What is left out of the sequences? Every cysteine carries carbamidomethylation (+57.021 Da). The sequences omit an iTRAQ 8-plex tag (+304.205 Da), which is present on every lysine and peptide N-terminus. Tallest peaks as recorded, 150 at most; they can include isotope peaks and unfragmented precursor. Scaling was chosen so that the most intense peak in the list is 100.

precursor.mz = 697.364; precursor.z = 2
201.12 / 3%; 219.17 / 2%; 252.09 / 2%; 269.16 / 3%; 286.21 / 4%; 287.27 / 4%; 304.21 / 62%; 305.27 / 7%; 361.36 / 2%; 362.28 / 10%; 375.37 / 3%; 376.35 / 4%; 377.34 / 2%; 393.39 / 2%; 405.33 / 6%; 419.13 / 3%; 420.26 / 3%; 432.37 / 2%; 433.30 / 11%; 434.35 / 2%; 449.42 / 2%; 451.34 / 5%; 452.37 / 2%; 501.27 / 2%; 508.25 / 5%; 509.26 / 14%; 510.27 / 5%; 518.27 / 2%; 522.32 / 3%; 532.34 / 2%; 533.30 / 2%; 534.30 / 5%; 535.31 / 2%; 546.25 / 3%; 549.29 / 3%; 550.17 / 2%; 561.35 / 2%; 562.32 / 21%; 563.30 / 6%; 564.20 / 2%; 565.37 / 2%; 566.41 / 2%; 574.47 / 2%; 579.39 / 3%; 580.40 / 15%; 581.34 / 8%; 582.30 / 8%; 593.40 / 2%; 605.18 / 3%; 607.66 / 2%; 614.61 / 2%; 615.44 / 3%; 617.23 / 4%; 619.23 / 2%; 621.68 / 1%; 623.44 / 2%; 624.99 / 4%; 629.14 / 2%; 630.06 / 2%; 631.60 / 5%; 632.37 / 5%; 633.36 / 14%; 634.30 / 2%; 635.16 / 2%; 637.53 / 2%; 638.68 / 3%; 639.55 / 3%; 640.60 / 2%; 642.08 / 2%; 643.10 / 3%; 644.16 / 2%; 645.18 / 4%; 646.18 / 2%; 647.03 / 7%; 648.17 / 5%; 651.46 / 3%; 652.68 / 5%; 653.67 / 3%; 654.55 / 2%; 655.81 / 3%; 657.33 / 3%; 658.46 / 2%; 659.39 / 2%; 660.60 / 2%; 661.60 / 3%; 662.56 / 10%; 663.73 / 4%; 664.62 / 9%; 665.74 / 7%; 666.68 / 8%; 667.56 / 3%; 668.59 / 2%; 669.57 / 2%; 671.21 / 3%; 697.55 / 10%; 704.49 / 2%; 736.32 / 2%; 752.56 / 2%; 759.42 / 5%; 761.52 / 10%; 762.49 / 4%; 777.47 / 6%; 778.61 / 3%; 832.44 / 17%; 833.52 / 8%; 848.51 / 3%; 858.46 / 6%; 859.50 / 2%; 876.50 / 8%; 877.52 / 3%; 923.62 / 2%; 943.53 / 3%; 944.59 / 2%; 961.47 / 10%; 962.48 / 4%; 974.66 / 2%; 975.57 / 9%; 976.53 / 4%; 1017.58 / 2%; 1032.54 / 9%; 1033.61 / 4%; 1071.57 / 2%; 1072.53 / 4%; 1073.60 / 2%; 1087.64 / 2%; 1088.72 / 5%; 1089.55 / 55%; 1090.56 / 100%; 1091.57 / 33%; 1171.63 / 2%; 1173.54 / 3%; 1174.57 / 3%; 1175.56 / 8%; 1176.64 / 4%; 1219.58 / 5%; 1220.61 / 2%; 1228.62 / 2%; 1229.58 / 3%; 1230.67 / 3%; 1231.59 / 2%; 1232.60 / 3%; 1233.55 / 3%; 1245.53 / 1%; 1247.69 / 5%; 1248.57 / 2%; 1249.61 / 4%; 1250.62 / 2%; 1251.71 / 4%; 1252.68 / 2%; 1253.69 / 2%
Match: GAEAGSVVDER [secure]
Formula: C50[13C]7H96N17[15N]O22
Calculated mass: 1392.7152 Da
Share of listed intensity explained: 49%
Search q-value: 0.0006
Observed mass: 1392.713 Da
Ion assignments:
  304.21 y2
  419.13 y3
  761.52 y7
  832.44 y8
  961.47 y9
  1032.54 y10
  362.28 b1
  433.30 b2
  562.32 b3
  633.36 b4
  777.47 b6
  876.50 b7
  975.57 b8
  1090.56 b9
  1219.58 b10
  286.21 y2-H2O
  943.53 y9-H2O
  615.44 b4-H2O
  759.42 b6-H2O
  858.46 b7-H2O
  1072.53 b9-H2O
  405.33 a2
  534.30 a3
  434.35 b2 isotope
  563.30 b3 isotope
  634.30 b4 isotope
  762.49 y7 isotope
  778.61 b6 isotope
  833.52 y8 isotope
  859.50 b7-H2O isotope
  877.52 b7 isotope
  944.59 y9-H2O isotope
  962.48 y9 isotope
  976.53 b8 isotope
  1033.61 y10 isotope
  1073.60 b9-H2O isotope
  1091.57 b9 isotope
  1220.61 b10 isotope

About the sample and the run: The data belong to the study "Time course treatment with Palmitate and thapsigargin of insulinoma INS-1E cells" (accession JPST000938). Material from Rattus rattus was analysed. Proteolysis: trypsin. Measured on LTQ Orbitrap Velos (CID). Expect fragment mass errors of up to 0.5 m/z.